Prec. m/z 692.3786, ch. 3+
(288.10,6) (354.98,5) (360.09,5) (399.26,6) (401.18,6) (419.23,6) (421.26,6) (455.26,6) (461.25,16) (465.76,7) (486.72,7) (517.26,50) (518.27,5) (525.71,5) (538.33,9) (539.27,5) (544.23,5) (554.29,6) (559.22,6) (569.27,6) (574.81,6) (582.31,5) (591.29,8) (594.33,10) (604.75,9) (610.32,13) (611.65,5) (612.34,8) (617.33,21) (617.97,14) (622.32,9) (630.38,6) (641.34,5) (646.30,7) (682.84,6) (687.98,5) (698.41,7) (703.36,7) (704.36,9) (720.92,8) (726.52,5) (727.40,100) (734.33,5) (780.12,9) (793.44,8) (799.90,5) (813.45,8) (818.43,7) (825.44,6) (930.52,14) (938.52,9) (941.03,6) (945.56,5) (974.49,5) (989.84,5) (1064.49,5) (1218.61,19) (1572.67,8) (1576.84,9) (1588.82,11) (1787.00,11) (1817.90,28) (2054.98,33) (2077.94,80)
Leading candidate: LEQFVSILM(+15.99)ASIPLPDKAS (90%)
Modified residues: oxidation on M9 | Formula: C94H155N21O29S | Calculated mass: 2074.1020 Da | Precursor mass error: +5.7 ppm | Intensity explained: 32% | Backbone bonds with an ion: 6 of 18 | From protein: Purine nucleoside phosphorylase (PNP, P00491) | Protein's organism: Homo sapiens | Neutral mass: 2074.114 Da
Ions assigned:
455.26: y9-H2O++
517.26: y5
518.27: b4
612.34: y6-H2O
617.33: b5
704.36: b6
727.40: y7
930.52: b8
941.03: b17-H2O++
1218.61: b11-NH3

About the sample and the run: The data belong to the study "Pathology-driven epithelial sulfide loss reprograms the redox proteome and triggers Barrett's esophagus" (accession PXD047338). The sample was taken from Homo sapiens. Recorded for this sample: material: esophageal biopsy. Proteolysis: trypsin. The experiment used timsTOF Pro 2 as its mass spectrometer.